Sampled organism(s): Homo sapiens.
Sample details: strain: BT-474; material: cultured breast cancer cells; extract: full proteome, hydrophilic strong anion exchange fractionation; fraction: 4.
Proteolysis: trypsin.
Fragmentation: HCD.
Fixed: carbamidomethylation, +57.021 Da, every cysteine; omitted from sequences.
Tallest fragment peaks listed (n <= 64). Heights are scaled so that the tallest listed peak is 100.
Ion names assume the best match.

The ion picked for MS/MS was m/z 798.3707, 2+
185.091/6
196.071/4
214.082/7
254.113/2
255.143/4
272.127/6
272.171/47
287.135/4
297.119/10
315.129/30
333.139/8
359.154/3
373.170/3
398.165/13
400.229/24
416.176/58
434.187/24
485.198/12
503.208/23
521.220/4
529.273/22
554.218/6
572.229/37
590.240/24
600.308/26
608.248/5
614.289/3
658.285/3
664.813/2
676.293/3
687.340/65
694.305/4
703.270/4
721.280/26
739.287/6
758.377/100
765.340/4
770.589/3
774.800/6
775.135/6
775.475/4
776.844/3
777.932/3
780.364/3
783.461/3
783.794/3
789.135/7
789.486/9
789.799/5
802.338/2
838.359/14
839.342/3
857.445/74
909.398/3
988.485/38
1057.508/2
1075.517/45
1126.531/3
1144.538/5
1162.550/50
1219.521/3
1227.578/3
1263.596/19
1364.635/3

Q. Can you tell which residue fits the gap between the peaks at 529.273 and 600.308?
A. Between the peaks lies a gap of 71.035, matching alanine (A), for which the residue mass is 71.037.

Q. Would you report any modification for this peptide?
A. Yes, namely carbamylation on the N-terminus.

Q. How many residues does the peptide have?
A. The peptide is 15 residues long.

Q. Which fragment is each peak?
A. 214.082 b2-H2O | 255.143 y2-NH3 | 272.171 y2 | 315.129 b3-H2O | 333.139 b3 | 359.154 int ASAE | 400.229 y3 | 416.176 b4-H2O | 434.187 b4 | 503.208 b5-H2O | 521.220 b5 | 529.273 y4 | 590.240 b6-H2O | 600.308 y5 | 608.248 b6 | 687.340 y6 | 721.280 b7-H2O | 739.287 b7 | 758.377 y7 | 838.359 b8 | 857.445 y8 | 909.398 b9 | 988.485 y9 | 1057.508 y10-H2O | 1075.517 y10 | 1144.538 y11-H2O | 1162.550 y11 | 1263.596 y12 | 1364.635 y13

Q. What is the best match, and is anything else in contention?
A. [+43.0058]-TSTTSSMVASAEQPR
Reliability: 99%
Lower-ranked matches: n/a

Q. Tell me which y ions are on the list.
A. y2, y3, y4, y5, y6, y7, y8, y9, y10, y11, y12 and y13.